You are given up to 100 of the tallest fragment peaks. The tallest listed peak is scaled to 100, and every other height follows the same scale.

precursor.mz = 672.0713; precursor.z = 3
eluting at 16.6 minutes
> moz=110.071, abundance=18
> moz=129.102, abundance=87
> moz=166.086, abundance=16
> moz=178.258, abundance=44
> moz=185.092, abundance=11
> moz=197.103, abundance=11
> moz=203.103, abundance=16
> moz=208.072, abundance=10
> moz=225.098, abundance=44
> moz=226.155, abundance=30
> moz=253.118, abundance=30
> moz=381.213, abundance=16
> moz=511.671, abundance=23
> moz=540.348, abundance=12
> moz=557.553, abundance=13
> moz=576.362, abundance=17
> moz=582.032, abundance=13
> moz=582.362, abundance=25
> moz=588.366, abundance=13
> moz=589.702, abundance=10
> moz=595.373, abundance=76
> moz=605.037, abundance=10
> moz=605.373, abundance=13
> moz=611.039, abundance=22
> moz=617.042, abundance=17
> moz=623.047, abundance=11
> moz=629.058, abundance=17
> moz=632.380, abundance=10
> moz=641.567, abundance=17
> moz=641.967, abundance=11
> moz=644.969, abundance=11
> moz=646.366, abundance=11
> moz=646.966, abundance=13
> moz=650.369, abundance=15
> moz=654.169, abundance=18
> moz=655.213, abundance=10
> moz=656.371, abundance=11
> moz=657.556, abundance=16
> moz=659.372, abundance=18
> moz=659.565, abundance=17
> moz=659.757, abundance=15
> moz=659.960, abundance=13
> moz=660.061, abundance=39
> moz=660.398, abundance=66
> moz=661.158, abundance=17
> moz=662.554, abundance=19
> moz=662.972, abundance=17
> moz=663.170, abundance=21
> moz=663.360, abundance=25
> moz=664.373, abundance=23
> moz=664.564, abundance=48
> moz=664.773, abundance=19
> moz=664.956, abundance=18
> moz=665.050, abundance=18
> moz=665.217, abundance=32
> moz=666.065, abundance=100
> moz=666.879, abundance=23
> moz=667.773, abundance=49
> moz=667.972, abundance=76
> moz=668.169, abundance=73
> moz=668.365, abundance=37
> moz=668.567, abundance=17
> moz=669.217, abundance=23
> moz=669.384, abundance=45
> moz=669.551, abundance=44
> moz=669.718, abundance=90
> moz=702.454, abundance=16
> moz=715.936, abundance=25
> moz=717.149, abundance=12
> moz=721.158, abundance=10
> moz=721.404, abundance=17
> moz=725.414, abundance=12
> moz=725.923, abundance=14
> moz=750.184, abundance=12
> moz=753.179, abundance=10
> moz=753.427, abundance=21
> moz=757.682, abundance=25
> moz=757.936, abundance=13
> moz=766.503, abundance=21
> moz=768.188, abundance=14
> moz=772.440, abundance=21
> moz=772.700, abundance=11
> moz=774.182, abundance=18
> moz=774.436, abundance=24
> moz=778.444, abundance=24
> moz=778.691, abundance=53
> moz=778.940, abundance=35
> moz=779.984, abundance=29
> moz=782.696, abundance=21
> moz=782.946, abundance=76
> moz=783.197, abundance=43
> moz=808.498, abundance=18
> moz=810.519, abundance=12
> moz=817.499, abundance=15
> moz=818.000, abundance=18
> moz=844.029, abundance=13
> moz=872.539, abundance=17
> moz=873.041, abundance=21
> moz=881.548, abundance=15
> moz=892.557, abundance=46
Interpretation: ETPKKKKKRFSFKKSF, probability 99%
PTMs: none; Molecular formula: C95H156N26O22; Matched intensity: 20%; Bonds covered: 9 of 15; Organism: Homo sapiens; Residues the ladder does not order: K6-S11, F12-K13
Fragment ions: 166.086 is y1, 253.118 is y2, 381.213 is y3, 656.371 is y5, 715.936 is y11^2+, 779.984 is y12^2+, 844.029 is y13^2+, 892.557 is y14^2+, 595.373 is y14^3+, 629.058 is y15^3+, 817.499 is b13^2+, 881.548 is b14^2+, 808.498 is b13-H2O^2+, 872.539 is b14-H2O^2+, 873.041 is b14-NH3^2+, 203.103 is a2, 666.065 is parent-H2O^3+, 818.000 is b13^2+ isotope

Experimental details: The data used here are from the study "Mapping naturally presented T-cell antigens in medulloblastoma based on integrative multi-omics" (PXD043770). Sampled organism(s): Homo sapiens. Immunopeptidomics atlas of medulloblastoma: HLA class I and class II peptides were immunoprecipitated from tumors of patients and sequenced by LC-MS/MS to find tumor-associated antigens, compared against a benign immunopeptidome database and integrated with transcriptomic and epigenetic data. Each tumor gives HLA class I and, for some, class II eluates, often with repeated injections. No protease was added before measurement. Acquisition: HCD on Orbitrap Fusion Lumos.